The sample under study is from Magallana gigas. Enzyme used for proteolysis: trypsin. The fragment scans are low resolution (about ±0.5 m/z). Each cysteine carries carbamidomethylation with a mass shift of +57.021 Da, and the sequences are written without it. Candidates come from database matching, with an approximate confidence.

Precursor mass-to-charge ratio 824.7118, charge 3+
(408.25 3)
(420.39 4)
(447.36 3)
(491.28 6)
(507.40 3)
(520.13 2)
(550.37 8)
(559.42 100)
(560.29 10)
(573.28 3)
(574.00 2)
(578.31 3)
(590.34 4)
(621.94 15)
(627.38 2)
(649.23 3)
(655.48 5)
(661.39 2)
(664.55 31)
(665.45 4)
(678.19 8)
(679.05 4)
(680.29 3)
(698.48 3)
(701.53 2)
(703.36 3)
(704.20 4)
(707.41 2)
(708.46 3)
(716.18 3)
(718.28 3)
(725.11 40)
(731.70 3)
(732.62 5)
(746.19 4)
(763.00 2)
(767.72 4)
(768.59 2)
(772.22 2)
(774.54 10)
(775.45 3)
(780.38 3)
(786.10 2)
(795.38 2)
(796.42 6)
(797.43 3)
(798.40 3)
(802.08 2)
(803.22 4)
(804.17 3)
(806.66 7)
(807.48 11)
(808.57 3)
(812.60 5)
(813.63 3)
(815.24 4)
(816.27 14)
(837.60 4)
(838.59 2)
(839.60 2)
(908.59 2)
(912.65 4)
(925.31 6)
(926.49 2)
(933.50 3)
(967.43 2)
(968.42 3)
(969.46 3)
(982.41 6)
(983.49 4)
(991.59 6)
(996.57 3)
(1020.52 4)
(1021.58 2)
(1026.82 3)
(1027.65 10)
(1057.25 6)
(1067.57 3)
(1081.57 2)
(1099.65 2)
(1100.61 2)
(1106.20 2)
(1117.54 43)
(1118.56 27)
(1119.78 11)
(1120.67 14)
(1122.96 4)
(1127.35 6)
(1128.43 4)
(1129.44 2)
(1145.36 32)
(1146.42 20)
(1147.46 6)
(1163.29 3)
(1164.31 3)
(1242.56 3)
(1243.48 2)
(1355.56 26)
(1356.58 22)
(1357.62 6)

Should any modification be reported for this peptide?
Modifications to report: none.

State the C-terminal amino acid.
Lysine (K).

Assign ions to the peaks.
  491.28 y4+
  590.34 y5+ +V
  933.50 y8+ +SQQ
  1020.52 y9+ +S
  1117.54 y10+ +P
  559.42 y10++
  664.55 y12++ +PI
  774.54 y14++ +GY
  520.13 b4+
  649.23 b5+ +E
  925.31 b7+ +FE
  982.41 b8+ +G
  1145.36 b9+ +Y
  1242.56 b10+ +P
  621.94 b10++
  1355.56 b11+ +I
  550.37 y10-H2O++
  926.49 b7+ M+1
  983.49 b8+ M+1
  1021.58 y9+ M+1
  1118.56 y10+ M+1
  1146.42 b9+ M+1
  1243.48 b10+ M+1
  1356.58 b11+ M+1

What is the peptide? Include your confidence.
DLMCEFEGYPIPSSQQVAWSK
Confidence: 0.99

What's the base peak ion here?
You are looking at y10++ at m/z 559.42, which corresponds to the last 10 residues (PSSQQVAWSK), charge 2+.

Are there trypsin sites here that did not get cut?
The peptide contains none.

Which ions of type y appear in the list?
y4, y5, y8, y9, y10, y12 and y14.